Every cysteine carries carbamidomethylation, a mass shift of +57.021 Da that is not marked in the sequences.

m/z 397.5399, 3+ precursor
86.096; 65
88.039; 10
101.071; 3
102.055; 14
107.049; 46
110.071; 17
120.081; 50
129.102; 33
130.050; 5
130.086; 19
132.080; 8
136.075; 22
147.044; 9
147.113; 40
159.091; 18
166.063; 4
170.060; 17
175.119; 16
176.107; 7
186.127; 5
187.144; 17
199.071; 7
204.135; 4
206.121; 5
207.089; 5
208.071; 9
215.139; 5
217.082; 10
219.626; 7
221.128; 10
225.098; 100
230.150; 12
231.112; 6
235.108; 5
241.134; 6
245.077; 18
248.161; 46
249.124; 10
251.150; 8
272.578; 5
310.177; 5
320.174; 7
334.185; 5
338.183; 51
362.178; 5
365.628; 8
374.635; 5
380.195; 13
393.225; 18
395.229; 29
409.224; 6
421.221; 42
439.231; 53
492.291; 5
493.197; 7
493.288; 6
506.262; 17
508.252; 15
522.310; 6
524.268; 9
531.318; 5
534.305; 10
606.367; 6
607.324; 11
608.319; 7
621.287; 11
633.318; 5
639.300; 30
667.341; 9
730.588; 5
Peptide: SHLTLDEFTK
Match probability: 99%
Mods: none; Calculated monoisotopic mass: 1189.5979 Da; Intensity explained: 69%; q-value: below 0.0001; Protein match: MA3 domain-containing protein (TGME49_286750, A0A125YUI4); Protein positions: 73-82; Observed mass: 1189.598 Da
Fragment annotation: b2 (225.098), immonium L/I (86.096), b4 (439.231), b3 (338.183), immonium F (120.081), y2 (248.161), b4-18 (421.221), y1 (147.113), y1-18 (129.102), y5 (639.300), y3 (395.229), y1-17 (130.086), internal DE (245.077), immonium H (110.071), internal LT-28 (187.144), y4-18 (506.262), immonium E (102.055), y2-18 (230.150), y5-18 (621.287), immonium D (88.039), b5-18 (534.305), internal DE-28 (217.082), internal FT-28 (221.128), internal FT (249.124), b6 (667.341), y4 (524.268), internal HL (251.150), b3-18 (320.174), internal DEFT (493.197), internal FT-18 (231.112), internal LT (215.139), b2-18 (207.089)

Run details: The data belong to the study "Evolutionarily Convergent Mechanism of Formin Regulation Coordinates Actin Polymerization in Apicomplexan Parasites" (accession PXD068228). Origin (species): Toxoplasma gondii ME49. Sample details: strain: ME49; extract: in-gel tryptic digest. Protein digestion was performed with trypsin. Spectra from Orbitrap Eclipse.